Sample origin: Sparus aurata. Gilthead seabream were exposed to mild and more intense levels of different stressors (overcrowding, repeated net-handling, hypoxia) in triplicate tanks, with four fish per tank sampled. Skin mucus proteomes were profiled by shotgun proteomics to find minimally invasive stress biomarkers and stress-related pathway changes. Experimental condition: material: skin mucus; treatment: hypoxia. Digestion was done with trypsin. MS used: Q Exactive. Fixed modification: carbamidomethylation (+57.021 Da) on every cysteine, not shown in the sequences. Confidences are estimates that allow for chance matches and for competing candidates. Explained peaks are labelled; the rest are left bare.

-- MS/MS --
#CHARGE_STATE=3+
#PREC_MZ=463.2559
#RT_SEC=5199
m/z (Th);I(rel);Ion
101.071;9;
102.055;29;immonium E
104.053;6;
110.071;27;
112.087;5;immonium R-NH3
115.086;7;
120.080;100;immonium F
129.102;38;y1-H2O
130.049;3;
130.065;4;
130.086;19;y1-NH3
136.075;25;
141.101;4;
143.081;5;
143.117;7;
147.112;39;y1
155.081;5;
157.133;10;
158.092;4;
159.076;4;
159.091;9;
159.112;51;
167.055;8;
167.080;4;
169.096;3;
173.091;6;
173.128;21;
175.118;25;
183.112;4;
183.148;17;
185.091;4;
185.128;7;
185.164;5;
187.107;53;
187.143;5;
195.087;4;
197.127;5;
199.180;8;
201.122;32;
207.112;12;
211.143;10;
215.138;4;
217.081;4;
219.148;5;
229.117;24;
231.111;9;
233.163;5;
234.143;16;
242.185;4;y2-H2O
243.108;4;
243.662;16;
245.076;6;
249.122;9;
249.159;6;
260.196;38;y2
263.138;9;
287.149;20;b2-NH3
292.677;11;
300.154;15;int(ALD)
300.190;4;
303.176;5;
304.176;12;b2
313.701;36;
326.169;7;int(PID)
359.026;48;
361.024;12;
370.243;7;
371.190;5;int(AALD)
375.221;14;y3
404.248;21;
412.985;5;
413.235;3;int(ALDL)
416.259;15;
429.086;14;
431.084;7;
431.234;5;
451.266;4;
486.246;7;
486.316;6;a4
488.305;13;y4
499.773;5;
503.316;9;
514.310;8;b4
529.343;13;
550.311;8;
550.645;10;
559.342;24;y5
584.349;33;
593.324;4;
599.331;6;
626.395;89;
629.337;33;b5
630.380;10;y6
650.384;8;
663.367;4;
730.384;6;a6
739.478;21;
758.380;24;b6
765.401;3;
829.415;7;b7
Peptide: FRPIDEAALDLK (confidence 99%)
PTMs: none; Calculated monoisotopic mass: 1386.7507 Da; Explained intensity: 34%; Backbone bonds with an ion: 9 of 11; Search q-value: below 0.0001; Residues the ladder does not order: F1-R2, P3-I4
Likely co-fragmented peptide: SVLPLLQR/2 at m/z 463.29, with 175.118 y1, 187.107 b2, 300.190 b3, 303.176 y2, 416.259 y3, 529.343 y4, 626.395 y5, 739.478 y6